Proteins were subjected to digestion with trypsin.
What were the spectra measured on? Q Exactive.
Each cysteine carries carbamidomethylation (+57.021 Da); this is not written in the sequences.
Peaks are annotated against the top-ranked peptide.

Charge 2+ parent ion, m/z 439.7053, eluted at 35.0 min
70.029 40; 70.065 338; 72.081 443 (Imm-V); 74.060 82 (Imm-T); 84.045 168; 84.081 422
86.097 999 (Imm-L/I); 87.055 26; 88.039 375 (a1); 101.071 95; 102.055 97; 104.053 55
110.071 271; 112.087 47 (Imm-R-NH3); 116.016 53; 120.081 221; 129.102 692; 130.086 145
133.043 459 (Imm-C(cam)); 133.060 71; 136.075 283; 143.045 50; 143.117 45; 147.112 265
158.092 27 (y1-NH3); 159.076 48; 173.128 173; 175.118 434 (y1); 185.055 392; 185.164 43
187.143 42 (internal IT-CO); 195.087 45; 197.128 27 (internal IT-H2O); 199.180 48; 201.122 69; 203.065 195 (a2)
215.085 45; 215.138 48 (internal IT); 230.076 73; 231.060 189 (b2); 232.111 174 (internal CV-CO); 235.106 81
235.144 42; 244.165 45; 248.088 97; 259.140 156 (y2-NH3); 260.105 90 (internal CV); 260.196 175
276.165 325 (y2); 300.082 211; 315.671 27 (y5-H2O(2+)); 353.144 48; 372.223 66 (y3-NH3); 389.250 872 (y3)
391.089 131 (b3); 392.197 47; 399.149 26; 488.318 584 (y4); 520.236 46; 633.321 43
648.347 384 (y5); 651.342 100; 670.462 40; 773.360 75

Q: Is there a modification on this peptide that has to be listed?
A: Nope.

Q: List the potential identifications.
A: DDCVITR [99%]